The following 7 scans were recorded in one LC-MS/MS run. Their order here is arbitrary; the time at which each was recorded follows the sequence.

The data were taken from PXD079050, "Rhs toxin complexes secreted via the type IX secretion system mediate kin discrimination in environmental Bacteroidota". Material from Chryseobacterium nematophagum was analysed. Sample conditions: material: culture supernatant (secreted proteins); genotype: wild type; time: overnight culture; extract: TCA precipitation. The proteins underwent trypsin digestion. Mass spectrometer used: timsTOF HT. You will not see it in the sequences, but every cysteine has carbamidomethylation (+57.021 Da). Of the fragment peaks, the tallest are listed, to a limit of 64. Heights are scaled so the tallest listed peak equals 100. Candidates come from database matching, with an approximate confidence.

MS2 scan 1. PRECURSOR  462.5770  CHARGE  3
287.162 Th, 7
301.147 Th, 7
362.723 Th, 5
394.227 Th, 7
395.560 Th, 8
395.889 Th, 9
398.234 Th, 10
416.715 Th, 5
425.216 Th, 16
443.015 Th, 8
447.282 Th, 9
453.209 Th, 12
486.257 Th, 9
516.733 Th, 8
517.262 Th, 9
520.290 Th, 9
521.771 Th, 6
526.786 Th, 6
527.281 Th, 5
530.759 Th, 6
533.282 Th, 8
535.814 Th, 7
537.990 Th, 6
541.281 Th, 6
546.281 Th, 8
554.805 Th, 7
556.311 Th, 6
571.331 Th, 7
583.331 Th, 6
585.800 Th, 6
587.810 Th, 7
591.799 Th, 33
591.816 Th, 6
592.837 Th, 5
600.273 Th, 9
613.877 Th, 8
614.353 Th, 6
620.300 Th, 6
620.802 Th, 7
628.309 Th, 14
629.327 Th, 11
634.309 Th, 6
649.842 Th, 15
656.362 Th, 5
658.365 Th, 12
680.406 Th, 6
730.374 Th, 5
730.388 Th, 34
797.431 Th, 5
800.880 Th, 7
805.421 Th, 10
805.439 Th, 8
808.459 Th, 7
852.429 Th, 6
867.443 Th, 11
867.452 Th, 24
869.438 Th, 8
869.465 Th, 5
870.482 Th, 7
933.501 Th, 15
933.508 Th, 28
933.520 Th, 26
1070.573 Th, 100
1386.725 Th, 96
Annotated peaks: 1070.573 y9, 591.799 b10++, 933.520 y8, 425.216 a4, 649.842 y11++, 453.209 b4, 517.262 y5, 600.273 b5, 301.147 y3-H2O, 620.802 b11++ isotope, 620.300 b11++, 526.786 y9-H2O++, 583.331 y10-H2O++, 852.429 b7-NH3, 527.281 y9-NH3++, 869.465 b7
Call: SDLHFIRPTDGK, confident
Recorded at 26.7 min

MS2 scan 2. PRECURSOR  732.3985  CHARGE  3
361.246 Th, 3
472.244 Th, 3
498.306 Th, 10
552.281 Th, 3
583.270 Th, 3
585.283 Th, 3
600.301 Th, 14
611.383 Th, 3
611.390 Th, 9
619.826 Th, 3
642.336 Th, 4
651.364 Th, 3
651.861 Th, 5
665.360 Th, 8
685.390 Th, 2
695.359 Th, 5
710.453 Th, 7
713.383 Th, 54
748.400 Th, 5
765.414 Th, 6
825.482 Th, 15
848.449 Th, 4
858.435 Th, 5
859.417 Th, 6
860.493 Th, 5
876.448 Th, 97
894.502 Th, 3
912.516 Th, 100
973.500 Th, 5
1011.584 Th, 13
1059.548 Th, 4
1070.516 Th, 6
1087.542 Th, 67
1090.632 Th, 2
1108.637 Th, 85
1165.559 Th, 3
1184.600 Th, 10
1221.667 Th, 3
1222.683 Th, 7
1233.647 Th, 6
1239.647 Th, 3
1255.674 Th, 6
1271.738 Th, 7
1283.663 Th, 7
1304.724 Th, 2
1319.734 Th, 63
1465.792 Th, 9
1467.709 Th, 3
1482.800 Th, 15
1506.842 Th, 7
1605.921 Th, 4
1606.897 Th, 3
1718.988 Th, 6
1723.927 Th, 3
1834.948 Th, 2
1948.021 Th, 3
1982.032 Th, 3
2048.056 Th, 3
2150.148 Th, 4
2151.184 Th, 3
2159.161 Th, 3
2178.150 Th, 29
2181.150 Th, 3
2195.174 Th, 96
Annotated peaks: 912.516 y8, 876.448 b7, 2195.174 parent, 1108.637 y10, 1087.542 b9, 1319.734 y12, 713.383 b6, 1482.800 y13, 825.482 y7, 600.301 b5, 1011.584 y9, 498.306 y4, 1184.600 b10, 611.390 y5, 1283.663 b11, 1222.683 y11, 710.453 y6, 1070.516 b9-NH3, 859.417 b7-NH3, 1255.674 a11, 651.861 y12-NH3++, 858.435 b7-H2O, 973.500 b8, 848.449 a7, 642.336 b11++, 1059.548 a9, 472.244 b4, 1723.927 y15, 583.270 b5-NH3, 361.246 y3, 894.502 y8-H2O, 1948.021 b17, 1467.709 b13-H2O, 651.364 y12-H2O++, 1834.948 b16, 685.390 a6, 1090.632 y10-H2O
Call: KDDIQLYPNPVSDVLHITK, confident
Recorded at 48.1 min

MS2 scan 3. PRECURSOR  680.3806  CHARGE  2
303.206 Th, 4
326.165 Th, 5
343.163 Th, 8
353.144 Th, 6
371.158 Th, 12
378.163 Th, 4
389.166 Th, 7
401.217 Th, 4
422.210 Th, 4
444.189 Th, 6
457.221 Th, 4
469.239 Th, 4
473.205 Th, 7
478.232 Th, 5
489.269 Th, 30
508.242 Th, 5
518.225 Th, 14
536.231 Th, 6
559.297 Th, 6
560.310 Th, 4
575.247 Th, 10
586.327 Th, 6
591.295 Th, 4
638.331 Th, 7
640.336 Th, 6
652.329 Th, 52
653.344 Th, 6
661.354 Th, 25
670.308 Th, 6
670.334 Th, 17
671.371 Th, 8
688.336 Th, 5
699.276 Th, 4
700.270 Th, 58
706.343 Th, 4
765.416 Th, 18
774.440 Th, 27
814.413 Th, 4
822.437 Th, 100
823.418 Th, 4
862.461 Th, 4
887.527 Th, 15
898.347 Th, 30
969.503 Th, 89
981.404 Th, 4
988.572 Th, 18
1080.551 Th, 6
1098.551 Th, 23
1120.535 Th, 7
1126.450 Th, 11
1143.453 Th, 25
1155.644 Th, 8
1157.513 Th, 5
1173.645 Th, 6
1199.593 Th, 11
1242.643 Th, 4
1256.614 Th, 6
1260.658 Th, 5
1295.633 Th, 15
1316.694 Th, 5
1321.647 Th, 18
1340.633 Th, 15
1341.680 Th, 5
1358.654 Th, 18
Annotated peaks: 489.269 y5, 774.440 y8, 661.354 y7, 988.572 y10, 887.527 y9, 671.371 parent-H2O++, 1155.644 y12-H2O, 586.327 b6, 1173.645 y12, 1260.658 y13, 560.310 y6
Call: VSGQTIITAGDLGK, confident
Recorded at 34.2 min

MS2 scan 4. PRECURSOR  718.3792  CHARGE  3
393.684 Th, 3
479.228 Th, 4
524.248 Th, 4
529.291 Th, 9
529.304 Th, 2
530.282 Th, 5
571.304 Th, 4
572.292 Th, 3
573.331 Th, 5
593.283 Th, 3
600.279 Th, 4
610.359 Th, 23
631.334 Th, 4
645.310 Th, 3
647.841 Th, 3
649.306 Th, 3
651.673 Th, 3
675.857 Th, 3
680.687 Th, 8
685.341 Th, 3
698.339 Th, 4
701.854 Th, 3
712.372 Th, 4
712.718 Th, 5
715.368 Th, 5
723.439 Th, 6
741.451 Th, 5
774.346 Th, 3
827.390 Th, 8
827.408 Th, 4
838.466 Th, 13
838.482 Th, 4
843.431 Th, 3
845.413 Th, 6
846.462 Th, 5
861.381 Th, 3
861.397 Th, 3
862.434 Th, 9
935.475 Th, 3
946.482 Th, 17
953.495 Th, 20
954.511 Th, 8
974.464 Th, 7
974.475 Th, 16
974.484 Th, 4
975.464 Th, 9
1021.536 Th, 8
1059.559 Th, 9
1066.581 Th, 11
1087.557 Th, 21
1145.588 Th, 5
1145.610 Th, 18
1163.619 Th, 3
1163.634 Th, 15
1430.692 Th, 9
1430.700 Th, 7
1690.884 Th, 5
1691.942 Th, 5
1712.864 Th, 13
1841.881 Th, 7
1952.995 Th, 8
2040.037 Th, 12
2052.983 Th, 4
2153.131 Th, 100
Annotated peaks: 2153.131 parent, 610.359 y5, 1087.557 b9, 953.495 y8, 946.482 a8, 974.475 b8, 838.466 y7, 2040.037 y17, 1066.581 y9, 1059.559 a9, 1430.692 b12, 1952.995 y16, 680.687 y17+++, 723.439 y6, 712.718 parent-NH3+++, 712.372 parent-H2O+++, 827.408 b7, 479.228 b8-NH3++, 600.279 b5, 651.673 y16+++, 935.475 y8-H2O
Call: LSDFHINFILDDISFKTK, confident
Recorded at 56.9 min

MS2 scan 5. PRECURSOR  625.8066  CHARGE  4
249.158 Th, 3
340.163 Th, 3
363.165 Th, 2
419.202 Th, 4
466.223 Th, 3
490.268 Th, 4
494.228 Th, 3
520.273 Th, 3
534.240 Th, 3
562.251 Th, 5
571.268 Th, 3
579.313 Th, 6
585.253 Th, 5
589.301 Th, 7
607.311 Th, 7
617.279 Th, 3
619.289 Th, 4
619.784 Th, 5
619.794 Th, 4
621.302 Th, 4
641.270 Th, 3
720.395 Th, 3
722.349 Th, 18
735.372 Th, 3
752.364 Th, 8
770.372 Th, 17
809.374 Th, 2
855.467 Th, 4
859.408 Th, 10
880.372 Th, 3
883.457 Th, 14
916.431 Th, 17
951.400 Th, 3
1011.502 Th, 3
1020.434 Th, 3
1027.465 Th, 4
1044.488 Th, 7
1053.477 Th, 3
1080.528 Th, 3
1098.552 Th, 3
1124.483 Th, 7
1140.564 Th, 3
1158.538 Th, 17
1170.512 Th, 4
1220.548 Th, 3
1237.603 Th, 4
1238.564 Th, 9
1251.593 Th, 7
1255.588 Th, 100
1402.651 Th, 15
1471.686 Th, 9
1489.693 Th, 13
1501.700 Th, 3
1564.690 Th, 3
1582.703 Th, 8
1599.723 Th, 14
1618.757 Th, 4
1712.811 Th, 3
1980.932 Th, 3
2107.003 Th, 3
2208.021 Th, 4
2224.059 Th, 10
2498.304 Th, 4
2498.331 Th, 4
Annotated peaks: 1255.588 y12, 722.349 y7, 916.431 y9, 770.372 b6, 1158.538 y11, 1402.651 y13, 1599.723 y15-H2O, 883.457 b7, 1489.693 y14, 859.408 y8, 2224.059 y20, 1238.564 y12-NH3, 1471.686 y14-H2O, 752.364 b6-H2O, 607.311 b5, 1044.488 y10, 589.301 b5-H2O, 579.313 a5, 619.784 y12-NH3++, 619.794 y12-H2O++ isotope, 619.289 y12-H2O++, 621.302 y6, 1027.465 y10-NH3, 855.467 a7, 490.268 y5, 419.202 y12+++, 340.163 int. PNQ, 249.158 a2, 1098.552 b9, 494.228 int. DKSY, 520.273 b4, 1080.528 b9-H2O, 1712.811 y16-H2O, 1011.502 b8, 1980.932 y18, 534.240 int. PNQGH, 2107.003 b18-H2O, 809.374 y15++, 363.165 int. QSF
Call: YIDKSYIQSFPNQGHTMNASAK, confident
Recorded at 30.9 min

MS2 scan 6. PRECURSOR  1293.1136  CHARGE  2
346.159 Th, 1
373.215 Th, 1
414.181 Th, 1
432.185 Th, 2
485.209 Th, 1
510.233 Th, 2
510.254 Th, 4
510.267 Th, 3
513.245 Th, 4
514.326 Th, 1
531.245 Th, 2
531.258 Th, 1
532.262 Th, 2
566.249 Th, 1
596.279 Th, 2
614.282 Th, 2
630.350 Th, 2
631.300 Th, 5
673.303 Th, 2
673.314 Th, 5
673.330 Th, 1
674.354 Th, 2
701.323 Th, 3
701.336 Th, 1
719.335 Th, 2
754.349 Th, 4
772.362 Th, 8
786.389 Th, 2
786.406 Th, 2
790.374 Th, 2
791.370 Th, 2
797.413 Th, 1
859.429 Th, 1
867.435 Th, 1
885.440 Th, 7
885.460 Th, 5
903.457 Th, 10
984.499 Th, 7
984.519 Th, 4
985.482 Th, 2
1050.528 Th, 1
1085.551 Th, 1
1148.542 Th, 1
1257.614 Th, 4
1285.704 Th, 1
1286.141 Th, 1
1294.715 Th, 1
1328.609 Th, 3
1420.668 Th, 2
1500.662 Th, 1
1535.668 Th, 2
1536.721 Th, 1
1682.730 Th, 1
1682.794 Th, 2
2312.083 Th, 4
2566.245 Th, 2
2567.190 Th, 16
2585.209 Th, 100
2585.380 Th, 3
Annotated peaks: 2585.209 parent, 903.457 b9, 772.362 b8-H2O, 885.440 b9-H2O, 984.499 y8, 673.314 y5, 510.254 y4, 513.245 b5-H2O, 1257.614 y11, 2312.083 y21, 1328.609 b12, 701.323 b7-H2O, 719.335 b7, 432.185 b4, 786.406 y6, 1535.668 y13, 790.374 b8, 1420.668 y12, 614.282 b6-H2O, 531.258 b5, 414.181 b4-H2O, 1500.662 b14, 1085.551 y9, 1050.528 b10, 1682.730 y14
Call: SWASVTSAIFDYGDTPTLYDFTK, confident
Recorded at 66.5 min

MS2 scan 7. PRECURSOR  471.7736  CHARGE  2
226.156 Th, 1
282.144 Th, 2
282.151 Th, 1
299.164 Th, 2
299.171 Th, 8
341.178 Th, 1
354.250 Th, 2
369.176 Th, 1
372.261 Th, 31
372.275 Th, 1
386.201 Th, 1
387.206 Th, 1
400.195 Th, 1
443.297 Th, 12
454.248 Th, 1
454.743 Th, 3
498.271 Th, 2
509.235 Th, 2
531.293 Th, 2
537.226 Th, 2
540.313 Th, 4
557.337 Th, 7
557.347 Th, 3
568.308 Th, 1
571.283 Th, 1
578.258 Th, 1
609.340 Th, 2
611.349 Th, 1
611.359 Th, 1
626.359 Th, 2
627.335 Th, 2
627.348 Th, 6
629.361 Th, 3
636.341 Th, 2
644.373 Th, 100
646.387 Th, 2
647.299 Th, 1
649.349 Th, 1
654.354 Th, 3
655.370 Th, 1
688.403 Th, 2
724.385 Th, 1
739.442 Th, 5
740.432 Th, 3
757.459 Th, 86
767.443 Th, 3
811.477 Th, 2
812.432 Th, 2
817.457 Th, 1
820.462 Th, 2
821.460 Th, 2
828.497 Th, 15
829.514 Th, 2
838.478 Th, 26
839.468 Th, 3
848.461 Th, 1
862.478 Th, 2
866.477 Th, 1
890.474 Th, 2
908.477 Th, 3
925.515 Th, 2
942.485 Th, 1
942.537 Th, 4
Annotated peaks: 644.373 y6, 757.459 y7, 372.261 y3, 828.497 y8, 443.297 y4, 299.171 b3, 557.337 y5, 627.348 y6-NH3, 739.442 y7-H2O, 942.537 parent, 540.313 y5-NH3, 740.432 y7-NH3, 626.359 y6-H2O, 282.144 b3-NH3, 354.250 y3-H2O, 571.283 b6, 386.201 b4, 369.176 b4-NH3, 226.156 int. PK
Call: NALSNAPKK, confident
Recorded at 16.8 min